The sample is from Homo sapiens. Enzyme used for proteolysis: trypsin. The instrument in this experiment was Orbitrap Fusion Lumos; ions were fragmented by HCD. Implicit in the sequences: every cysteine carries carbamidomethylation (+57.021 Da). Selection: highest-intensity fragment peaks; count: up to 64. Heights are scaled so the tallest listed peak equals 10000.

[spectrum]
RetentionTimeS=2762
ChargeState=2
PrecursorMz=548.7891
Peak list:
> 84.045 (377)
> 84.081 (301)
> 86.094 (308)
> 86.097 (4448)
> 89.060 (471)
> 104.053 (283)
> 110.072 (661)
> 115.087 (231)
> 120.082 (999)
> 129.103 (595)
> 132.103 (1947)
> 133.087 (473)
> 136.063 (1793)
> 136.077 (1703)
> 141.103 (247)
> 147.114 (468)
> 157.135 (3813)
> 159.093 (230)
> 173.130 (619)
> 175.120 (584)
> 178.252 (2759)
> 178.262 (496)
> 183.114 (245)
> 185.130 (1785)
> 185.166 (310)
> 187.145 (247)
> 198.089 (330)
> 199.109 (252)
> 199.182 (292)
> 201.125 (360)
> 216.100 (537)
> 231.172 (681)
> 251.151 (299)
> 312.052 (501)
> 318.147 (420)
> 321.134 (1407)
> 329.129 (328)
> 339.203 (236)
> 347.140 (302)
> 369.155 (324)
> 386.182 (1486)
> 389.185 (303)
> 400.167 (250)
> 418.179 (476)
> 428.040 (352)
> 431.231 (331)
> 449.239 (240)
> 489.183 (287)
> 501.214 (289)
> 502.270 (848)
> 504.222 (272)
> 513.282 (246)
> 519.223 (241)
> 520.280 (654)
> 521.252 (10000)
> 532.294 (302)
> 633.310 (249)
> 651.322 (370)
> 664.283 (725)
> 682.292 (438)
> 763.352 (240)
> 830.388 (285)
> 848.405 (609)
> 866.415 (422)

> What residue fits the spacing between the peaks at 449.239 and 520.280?
gap=71.041; residue=alanine (A); residue mass=71.037

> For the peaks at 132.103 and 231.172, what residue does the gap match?
Peak-to-peak difference 99.069; matches valine (V), residue mass 99.068.

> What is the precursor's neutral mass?
Neutral mass: 1095.564 Da; formula: (m/z − 1.00728) × 2.

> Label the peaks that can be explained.
mz,ion
86.10,immonium L/I
104.05,immonium M
132.10,y1
136.08,immonium Y
157.14,a2
185.13,b2
231.17,y2
329.13,internal MNT-18
347.14,internal MNT
418.18,internal TAMN
431.23,b4-18
449.24,b4
502.27,b5-18
520.28,b5
633.31,b6-18
651.32,b6
848.41,b8-18
866.42,b8

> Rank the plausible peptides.
AIYTAMNTVL
How sure: high, 99%

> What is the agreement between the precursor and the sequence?
With a calculated m/z of 548.7890, the error comes to +0.2 ppm.

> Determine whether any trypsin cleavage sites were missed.
There are none.

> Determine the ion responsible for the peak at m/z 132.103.
m/z 132.103 is identified as y1, representing the last residue (L), charge 1+.

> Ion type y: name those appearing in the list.
y1 and y2.